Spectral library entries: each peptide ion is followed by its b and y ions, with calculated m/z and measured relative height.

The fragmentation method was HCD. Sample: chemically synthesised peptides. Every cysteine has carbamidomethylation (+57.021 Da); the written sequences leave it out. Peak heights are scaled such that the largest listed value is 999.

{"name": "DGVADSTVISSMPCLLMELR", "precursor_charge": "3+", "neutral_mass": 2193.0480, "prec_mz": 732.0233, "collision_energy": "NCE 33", "mz_values": [175.119, 272.124, 288.203, 516.272, 548.286, 661.370, 745.336, 774.454, 934.485, 1031.538, 1336.642], "intensity_values": [633, 252, 230, 197, 92, 224, 85, 200, 185, 999, 90], "annotation": ["y1", "b3", "y2", "y8^2+", "y4", "y5", "b8", "y6", "y7", "y8", "y11"]}

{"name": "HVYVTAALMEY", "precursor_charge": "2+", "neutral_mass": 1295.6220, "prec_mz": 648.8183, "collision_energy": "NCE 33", "mz_values": [182.081, 237.135, 311.124, 336.179, 371.698, 400.198, 428.240, 442.164, 499.266, 600.314, 626.285, 671.351, 742.388, 855.472, 986.513, 1115.555], "intensity_values": [400, 120, 60, 50, 170, 80, 30, 30, 110, 50, 110, 260, 999, 649, 100, 50], "annotation": ["y1", "b2", "y2", "b6^2+", "b7^2+", "b3", "b8^2+", "y3", "b4", "b5", "y5", "b6", "b7", "b8", "b9", "b10"]}

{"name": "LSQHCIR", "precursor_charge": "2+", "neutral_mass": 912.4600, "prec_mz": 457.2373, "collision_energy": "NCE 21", "mz_values": [175.119, 201.123, 357.179, 400.695, 448.234, 466.241, 585.293, 626.271, 713.351, 739.356, 800.383], "intensity_values": [100, 130, 390, 879, 999, 100, 470, 90, 200, 90, 140], "annotation": ["y1", "b2", "y5^2+", "y6^2+", "y3", "b4", "y4", "b5", "y5", "b6", "y6"]}

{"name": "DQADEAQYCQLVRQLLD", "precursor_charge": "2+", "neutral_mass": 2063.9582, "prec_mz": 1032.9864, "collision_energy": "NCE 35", "mz_values": [244.093, 247.129, 315.130, 430.157, 559.199, 630.237, 644.373, 743.441, 758.295, 789.354, 853.384, 856.525, 909.926, 921.358, 984.584, 1081.389, 1144.614, 1307.678, 1435.736, 1506.773], "intensity_values": [999, 80, 310, 260, 170, 180, 639, 240, 90, 60, 20, 130, 20, 90, 90, 30, 240, 240, 90, 70], "annotation": ["b2", "y2", "b3", "b4", "b5", "b6", "y5", "y6", "b7", "b13^2+", "b14^2+", "y7", "b15^2+", "b8", "y8", "b9", "y9", "y10", "y11", "y12"]}

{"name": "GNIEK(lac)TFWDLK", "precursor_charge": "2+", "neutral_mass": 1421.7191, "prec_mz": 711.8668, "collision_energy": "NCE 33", "mz_values": [147.113, 172.072, 260.197, 285.156, 375.224, 414.198, 505.271, 561.303, 614.314, 626.335, 708.372, 809.419, 1009.535, 1138.578, 1251.662], "intensity_values": [344, 999, 591, 295, 420, 84, 36, 538, 22, 23, 437, 809, 713, 751, 116], "annotation": ["y1", "b2", "y2", "b3", "y3", "b4", "y7^2+", "y4", "b5", "y9^2+", "y5", "y6", "y7", "y8", "y9"]}

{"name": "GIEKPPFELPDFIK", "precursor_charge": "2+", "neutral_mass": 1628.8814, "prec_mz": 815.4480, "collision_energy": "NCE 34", "mz_values": [147.113, 171.113, 260.197, 300.155, 407.265, 428.250, 506.279, 522.292, 525.303, 553.300, 601.826, 619.345, 665.874, 730.395, 732.429, 769.424, 861.472, 898.467, 1008.540, 1011.551, 1105.593, 1202.646, 1223.631, 1330.741, 1370.699, 1459.783], "intensity_values": [100, 209, 53, 55, 82, 15, 6, 17, 72, 54, 302, 344, 28, 6, 104, 13, 51, 45, 63, 76, 249, 999, 41, 26, 32, 15], "annotation": ["y1", "b2", "y2", "b3", "y3", "b4", "b9^2+", "y4", "b5", "y9^2+", "y10^2+", "y5", "y11^2+", "y12^2+", "y6", "b7", "y7", "b8", "y8", "b9", "y9", "y10", "b11", "y11", "b12", "y12"]}

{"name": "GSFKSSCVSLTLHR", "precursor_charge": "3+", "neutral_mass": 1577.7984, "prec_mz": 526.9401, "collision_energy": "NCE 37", "mz_values": [145.061, 175.119, 312.178, 420.224, 425.262, 470.713, 507.256, 526.310, 594.288, 639.394, 726.426, 754.319, 825.494, 940.419], "intensity_values": [50, 460, 250, 60, 300, 50, 50, 999, 70, 490, 939, 280, 50, 40], "annotation": ["b2", "y1", "y2", "b4", "y3", "b9^2+", "b5", "y4", "b6", "y5", "y6", "b7", "y7", "b9"]}

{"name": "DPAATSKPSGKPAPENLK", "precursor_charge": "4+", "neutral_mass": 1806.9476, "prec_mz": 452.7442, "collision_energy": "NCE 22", "mz_values": [147.113, 213.087, 284.124, 300.671, 336.172, 355.161, 379.880, 384.716, 403.547, 422.579, 451.589, 456.209, 485.272, 503.282, 508.951, 520.790, 532.630, 543.241, 564.981, 569.317, 600.335, 671.336, 676.880, 727.404, 768.425], "intensity_values": [20, 190, 190, 30, 40, 90, 220, 170, 40, 20, 110, 30, 480, 50, 579, 40, 999, 20, 100, 340, 100, 20, 30, 30, 90], "annotation": ["y1", "b2", "b3", "y5^2+", "b7^2+", "b4", "y11^3+", "y7^2+", "b13^3+", "y12^3+", "y13^3+", "b5", "y14^3+", "y4", "y15^3+", "y10^2+", "y16^3+", "b6", "y17^3+", "y11^2+", "y5", "b7", "y13^2+", "y14^2+", "y7"]}

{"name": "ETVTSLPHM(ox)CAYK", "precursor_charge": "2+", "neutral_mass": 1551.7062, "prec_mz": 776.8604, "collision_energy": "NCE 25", "mz_values": [612.281, 661.815, 922.391, 1035.475, 1122.507, 1223.555], "intensity_values": [182, 182, 999, 136, 136, 136], "annotation": ["y10^2+", "y11^2+", "y7", "y8", "y9", "y10"]}

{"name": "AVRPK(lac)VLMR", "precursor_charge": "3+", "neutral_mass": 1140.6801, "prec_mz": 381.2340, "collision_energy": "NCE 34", "mz_values": [164.111, 171.113, 175.119, 306.159, 312.695, 327.214, 408.244, 419.243, 424.267, 486.295, 518.312, 535.829, 624.383, 718.428, 723.451, 815.481], "intensity_values": [25, 126, 999, 369, 64, 234, 221, 757, 27, 745, 399, 426, 233, 189, 41, 532], "annotation": ["b3^2+", "b2", "y1", "y2", "b5^2+", "b3", "y6^2+", "y3", "b4", "y7^2+", "y4", "y8^2+", "b5", "y5", "b6", "y6"]}

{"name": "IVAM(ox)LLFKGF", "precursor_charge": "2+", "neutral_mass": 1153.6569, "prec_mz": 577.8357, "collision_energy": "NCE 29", "mz_values": [166.086, 213.160, 223.108, 284.197, 351.203, 431.232, 436.241, 471.760, 495.296, 498.271, 521.294, 544.316, 611.355, 657.400, 724.439, 804.469, 871.475, 942.512, 989.585, 1041.580], "intensity_values": [70, 659, 120, 140, 250, 120, 50, 240, 20, 270, 80, 110, 200, 50, 250, 70, 160, 999, 30, 170], "annotation": ["y1", "b2", "y2", "b3", "y3", "b4", "y7^2+", "y8^2+", "b9^2+", "y4", "y9^2+", "b5", "y5", "b6", "y6", "b7", "y7", "y8", "b9", "y9"]}

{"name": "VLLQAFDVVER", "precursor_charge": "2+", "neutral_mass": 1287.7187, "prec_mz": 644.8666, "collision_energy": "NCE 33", "mz_values": [175.119, 213.160, 304.162, 326.244, 403.230, 502.298, 617.325, 764.394, 787.435, 835.431, 963.489, 1076.573], "intensity_values": [533, 655, 61, 70, 120, 317, 191, 532, 140, 999, 702, 665], "annotation": ["y1", "b2", "y2", "b3", "y3", "y4", "y5", "y6", "b7", "y7", "y8", "y9"]}

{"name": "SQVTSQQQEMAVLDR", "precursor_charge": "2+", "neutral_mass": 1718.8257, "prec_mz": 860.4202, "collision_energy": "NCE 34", "mz_values": [175.119, 216.098, 290.146, 315.166, 403.230, 416.214, 502.298, 573.336, 704.376, 833.419, 961.477, 1089.536, 1217.594, 1304.626, 1405.674, 1504.742], "intensity_values": [556, 999, 99, 291, 227, 82, 151, 136, 158, 185, 260, 355, 203, 560, 528, 204], "annotation": ["y1", "b2", "y2", "b3", "y3", "b4", "y4", "y5", "y6", "y7", "y8", "y9", "y10", "y11", "y12", "y13"]}

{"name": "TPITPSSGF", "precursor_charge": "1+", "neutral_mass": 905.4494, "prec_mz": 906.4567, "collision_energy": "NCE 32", "mz_values": [166.086, 199.108, 223.108, 310.140, 312.192, 397.172, 413.239, 494.225, 510.292, 595.272, 597.324, 684.356, 805.409], "intensity_values": [70, 180, 90, 130, 340, 100, 410, 999, 10, 320, 20, 10, 40], "annotation": ["y1", "b2", "y2", "y3", "b3", "y4", "b4", "y5", "b5", "y6", "b6", "b7", "y8"]}